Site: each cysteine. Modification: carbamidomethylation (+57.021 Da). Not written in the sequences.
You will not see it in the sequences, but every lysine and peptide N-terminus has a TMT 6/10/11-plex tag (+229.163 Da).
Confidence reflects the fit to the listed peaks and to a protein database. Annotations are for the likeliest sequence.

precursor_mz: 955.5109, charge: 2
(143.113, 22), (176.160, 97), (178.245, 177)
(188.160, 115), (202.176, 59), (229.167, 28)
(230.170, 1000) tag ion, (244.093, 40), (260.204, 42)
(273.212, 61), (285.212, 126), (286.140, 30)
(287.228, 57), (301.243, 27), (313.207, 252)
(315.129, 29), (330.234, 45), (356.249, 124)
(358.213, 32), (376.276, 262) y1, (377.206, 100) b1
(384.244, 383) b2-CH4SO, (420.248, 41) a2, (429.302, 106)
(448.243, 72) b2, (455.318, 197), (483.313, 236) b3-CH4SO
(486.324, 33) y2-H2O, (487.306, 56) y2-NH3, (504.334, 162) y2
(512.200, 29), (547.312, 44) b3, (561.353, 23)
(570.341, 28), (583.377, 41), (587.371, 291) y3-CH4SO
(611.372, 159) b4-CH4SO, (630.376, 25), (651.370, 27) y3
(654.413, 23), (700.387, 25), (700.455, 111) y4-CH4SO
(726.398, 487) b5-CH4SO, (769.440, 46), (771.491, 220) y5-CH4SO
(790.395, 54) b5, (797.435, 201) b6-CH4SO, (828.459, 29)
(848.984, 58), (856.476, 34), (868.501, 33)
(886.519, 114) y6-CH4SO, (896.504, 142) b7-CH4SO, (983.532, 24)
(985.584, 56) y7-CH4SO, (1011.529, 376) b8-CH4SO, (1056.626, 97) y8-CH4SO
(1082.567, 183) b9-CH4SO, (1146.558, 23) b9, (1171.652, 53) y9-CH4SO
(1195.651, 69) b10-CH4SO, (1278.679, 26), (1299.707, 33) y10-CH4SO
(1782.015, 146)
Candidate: M(+15.99)AVQDAVDALM(+15.99)QK
How sure: strong, 90%
Mods: oxidation on M1 and oxidation on M11; Molecular formula: C75[13C]8H142N18[15N]2O26S2; Cleavages seen: 8 of 12; Measured neutral mass: 1909.007 Da; Residues the ladder does not order: Q4-D5, A6-A9

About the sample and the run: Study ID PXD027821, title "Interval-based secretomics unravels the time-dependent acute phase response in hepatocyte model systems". The analysed material came from Homo sapiens. Sample conditions: material: secretome (cell culture supernatant). The protease used was trypsin. Acquired on Q Exactive.